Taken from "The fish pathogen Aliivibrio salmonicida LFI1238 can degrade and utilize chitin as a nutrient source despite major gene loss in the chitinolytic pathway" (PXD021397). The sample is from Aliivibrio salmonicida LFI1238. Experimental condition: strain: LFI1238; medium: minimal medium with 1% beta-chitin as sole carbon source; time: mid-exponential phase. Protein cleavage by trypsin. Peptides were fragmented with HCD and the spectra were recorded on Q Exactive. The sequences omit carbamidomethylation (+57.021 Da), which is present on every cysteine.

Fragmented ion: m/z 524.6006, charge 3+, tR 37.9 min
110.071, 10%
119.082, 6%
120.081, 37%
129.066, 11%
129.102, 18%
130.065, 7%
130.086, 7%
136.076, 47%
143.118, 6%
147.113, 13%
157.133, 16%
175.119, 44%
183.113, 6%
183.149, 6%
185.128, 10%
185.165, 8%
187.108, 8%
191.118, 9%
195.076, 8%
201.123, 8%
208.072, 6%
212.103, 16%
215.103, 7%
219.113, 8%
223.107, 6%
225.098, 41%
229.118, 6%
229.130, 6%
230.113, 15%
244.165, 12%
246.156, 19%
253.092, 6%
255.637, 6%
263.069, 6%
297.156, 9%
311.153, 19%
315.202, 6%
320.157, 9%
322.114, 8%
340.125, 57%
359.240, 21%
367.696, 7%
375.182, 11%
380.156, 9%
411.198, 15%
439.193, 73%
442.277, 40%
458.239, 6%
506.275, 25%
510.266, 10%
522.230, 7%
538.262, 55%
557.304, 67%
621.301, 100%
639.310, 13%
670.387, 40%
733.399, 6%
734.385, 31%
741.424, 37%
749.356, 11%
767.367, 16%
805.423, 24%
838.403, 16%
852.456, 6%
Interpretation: SHDVVTQALDM(ox)LAR
ID confidence: 0.99
Formula: C65H110N20O23S
Error: +1.7 ppm
Matched intensity: 78%
Cleavages seen: 12 of 13
Taxon: Aliivibrio salmonicida
Assignments: y1 175.119 | y2 246.156 | y3 359.240 | y4 506.275 | y5 621.301 | y5^2 311.153 | y6 734.385 | y6^2 367.696 | y7 805.423 | b2 225.098 | b3 340.125 | b4 439.193 | b5 538.262 | b6 639.310 | b6^2 320.157 | b7 767.367 | b8 838.403 | y2-NH3 229.130 | y4-CH4SO 442.277 | y5-CH4SO 557.304 | y6-CH4SO 670.387 | y7-CH4SO 741.424 | y8-H2O^2 458.239 | b3-H2O 322.114 | b7-H2O 749.356 | b7-H2O^2 375.182 | a4 411.198 | a5 510.266 | int(AL-CO) 157.133 | int(VT-H2O) 183.113 | int(AL) 185.128 | int(DV-CO) 187.108 | int(VT) 201.123 | int(TQ-H2O) 212.103 | int(DV) 215.103 | int(LD) 229.118 | int(TQ) 230.113 | int(HD) 253.092 | int(DM(ox)) 263.069 | Imm-H 110.071